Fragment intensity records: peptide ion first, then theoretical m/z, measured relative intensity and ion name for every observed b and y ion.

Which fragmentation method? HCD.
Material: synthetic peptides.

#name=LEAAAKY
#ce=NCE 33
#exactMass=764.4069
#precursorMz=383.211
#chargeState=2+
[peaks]
(182.081 47) [y1] (243.134 67) [b2] (310.176 100) [y2] (314.171 13) [b3] (381.213 31) [y3]
(452.250 21) [y4] (523.287 56) [y5] (652.330 32) [y6]

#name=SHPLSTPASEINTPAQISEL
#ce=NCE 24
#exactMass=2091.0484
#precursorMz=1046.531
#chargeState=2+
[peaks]
(225.098 15) [b2] (261.145 5) [y2] (322.151 2) [b3] (348.177 12) [y3] (435.235 8) [b4]
(461.261 15) [y4] (522.267 6) [b5] (589.319 12) [y5] (617.807 2) [b12^2+] (623.315 19) [b6]
(660.356 3) [y6] (668.331 14) [b13^2+] (752.376 14) [b15^2+] (757.409 100) [y7] (791.405 11) [b8]
(816.405 62) [b16^2+] (858.457 20) [y8] (872.947 83) [b17^2+] (878.437 6) [b9] (916.463 22) [b18^2+]
(972.500 32) [y9] (980.984 22) [b19^2+] (1007.479 17) [b10] (1085.584 5) [y10] (1120.563 33) [b11]
(1234.606 28) [b12] (1301.658 2) [y12] (1335.654 98) [b13] (1469.748 9) [y14] (1503.744 19) [b15]
(1570.796 2) [y15] (1631.802 16) [b16] (1744.886 6) [b17]

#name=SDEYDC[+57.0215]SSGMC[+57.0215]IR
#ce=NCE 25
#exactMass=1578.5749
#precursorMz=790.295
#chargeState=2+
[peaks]
(175.119 19) [y1] (203.066 43) [b2] (288.203 9) [y2] (332.109 75) [b3] (448.234 30) [y3]
(495.172 22) [b4] (543.212 7) [y9^2+] (579.274 19) [y4] (624.744 16) [y10^2+] (636.296 38) [y5]
(689.265 14) [y11^2+] (723.328 55) [y6] (770.230 14) [b6] (810.360 74) [y7] (1085.417 100) [y9]
(1248.481 50) [y10]

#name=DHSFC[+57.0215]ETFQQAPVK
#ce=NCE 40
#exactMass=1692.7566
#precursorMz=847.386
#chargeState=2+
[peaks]
(147.113 21) [y1] (246.181 11) [y2] (253.093 100) [b2] (340.125 26) [b3] (343.234 31) [y3]
(414.271 13) [y4] (439.161 2) [b7^2+] (487.194 4) [b4] (542.330 3) [y5] (647.224 3) [b5]
(670.388 2) [y6] (776.267 5) [b6] (789.872 2) [y13^2+] (817.457 2) [y7] (877.315 5) [b7]
(918.504 2) [y8] (1024.383 1) [b8] (1152.442 3) [b9]

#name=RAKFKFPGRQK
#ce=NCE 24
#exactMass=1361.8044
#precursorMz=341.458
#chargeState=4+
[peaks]
(147.113 15) [y1] (178.624 3) [b3^2+] (228.146 40) [b2] (252.158 27) [b4^2+] (260.162 4) [b6^3+]
(287.508 6) [y7^3+] (293.177 94) [y5^2+] (311.520 3) [b8^3+] (316.206 76) [b5^2+] (336.531 69) [y8^3+]
(356.240 81) [b3] (363.554 28) [b9^3+] (366.711 84) [y6^2+] (389.740 96) [b6^2+] (406.240 36) [b10^3+]
(430.759 52) [y7^2+] (431.272 22) [y3] (488.294 27) [y4] (503.309 23) [b4] (504.293 34) [y8^2+]
(544.827 4) [b9^2+] (585.347 100) [y5] (631.404 16) [b5] (732.415 30) [y6] (778.472 4) [b6]

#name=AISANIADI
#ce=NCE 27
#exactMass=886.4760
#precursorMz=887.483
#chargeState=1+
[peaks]
(185.128 10) [b2] (247.129 4) [y2] (272.160 11) [b3] (318.166 5) [y3] (343.198 9) [b4]
(431.250 4) [y4] (457.241 100) [b5] (545.293 8) [y5] (570.325 74) [b6] (616.330 2) [y6]
(641.362 20) [b7] (703.362 4) [y7] (756.389 19) [b8]

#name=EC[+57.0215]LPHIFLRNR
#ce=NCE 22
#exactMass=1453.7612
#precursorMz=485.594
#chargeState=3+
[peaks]
(290.081 11) [b2] (353.211 4) [y5^2+] (403.165 3) [b3] (409.753 3) [y6^2+] (478.283 8) [y7^2+]
(526.809 100) [y8^2+] (583.351 37) [y9^2+] (663.367 6) [y10^2+]

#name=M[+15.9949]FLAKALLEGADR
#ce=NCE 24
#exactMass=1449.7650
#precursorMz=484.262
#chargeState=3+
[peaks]
(175.119 12) [y1] (209.606 2) [y4^2+] (274.127 4) [y5^2+] (290.146 5) [y2] (295.111 26) [b2]
(330.669 11) [y6^2+] (339.686 3) [b6^2+] (361.183 8) [y3] (387.211 2) [y7^2+] (396.228 10) [b7^2+]
(408.195 23) [b3] (418.204 93) [y4] (452.770 7) [b8^2+] (479.232 4) [b4] (486.777 20) [y9^2+]
(517.291 6) [b9^2+] (522.296 52) [y10^2+] (547.247 100) [y5] (578.838 84) [y11^2+] (607.327 4) [b5]
(652.372 30) [y12^2+] (660.331 38) [y6] (678.364 13) [b6] (773.415 9) [y7] (791.448 26) [b7]
(844.452 12) [y8] (904.532 5) [b8] (972.547 1) [y9]

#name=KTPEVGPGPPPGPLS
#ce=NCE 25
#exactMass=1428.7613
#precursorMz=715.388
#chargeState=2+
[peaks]
(219.134 1) [y2] (230.150 31) [b2] (316.187 49) [y3] (373.208 7) [y4] (383.708 2) [b8^2+]
(456.245 14) [b4] (470.261 48) [y5] (480.761 19) [b10^2+] (529.287 7) [b11^2+] (555.314 59) [b5]
(557.798 21) [b12^2+] (567.314 43) [y6] (606.325 33) [b13^2+] (612.335 13) [b6] (662.867 72) [b14^2+]
(664.366 38) [y7] (709.388 2) [b7] (721.388 8) [y8] (766.409 25) [b8] (818.441 23) [y9]
(863.462 25) [b9] (875.462 100) [y10] (960.515 30) [b10] (974.531 14) [y11] (1057.568 3) [b11]
(1114.589 47) [b12] (1200.626 24) [y13]